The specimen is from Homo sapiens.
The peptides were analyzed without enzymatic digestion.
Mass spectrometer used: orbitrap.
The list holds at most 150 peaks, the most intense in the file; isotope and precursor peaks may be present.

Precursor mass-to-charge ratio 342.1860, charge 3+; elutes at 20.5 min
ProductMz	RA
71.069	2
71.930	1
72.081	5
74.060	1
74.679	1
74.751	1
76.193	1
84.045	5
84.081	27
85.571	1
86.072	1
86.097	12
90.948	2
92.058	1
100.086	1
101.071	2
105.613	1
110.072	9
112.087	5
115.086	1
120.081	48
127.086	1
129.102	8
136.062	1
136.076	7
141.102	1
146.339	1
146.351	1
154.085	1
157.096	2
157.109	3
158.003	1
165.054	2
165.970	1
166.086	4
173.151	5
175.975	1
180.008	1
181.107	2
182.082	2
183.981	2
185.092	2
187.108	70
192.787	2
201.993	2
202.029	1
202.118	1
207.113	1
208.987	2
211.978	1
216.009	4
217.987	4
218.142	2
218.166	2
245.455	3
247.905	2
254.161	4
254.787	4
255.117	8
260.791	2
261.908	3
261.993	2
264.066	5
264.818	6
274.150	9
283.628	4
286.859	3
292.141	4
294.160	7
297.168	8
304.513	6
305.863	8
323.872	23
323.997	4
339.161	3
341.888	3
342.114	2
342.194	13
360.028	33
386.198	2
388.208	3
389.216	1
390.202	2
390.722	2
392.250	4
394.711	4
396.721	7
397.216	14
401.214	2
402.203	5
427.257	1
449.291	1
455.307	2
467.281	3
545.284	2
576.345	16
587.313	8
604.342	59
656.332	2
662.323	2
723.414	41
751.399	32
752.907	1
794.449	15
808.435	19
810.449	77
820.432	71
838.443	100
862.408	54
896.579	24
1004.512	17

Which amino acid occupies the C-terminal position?
The residue is alanine (A).

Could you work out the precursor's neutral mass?
1023.536 Da = 3 × (m/z − 1.00728).

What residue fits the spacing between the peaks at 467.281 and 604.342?
Observed 137.061, residue mass 137.059, matched to histidine (H).

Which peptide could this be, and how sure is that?
1. RPRGHFSPA (confidence 99%)

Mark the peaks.
- 838.443: b7
- 810.449: a7
- 820.432: b7-18
- 187.108: y2
- 604.342: b5
- 120.081: F immonium
- 576.345: a5
- 110.072: H immonium
- 587.313: b5-17
- 294.160: b5-17^2
- 112.087: R-17 immonium
- 392.250: b3-18
- 254.161: b2
- 467.281: b4
- 386.198: y7^2
- 185.092: int SP
- 157.096: int SP-28

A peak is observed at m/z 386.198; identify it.
The ion y7^2 gives the peak at m/z 386.198; it corresponds to the last 7 residues (RGHFSPA), charge 2+.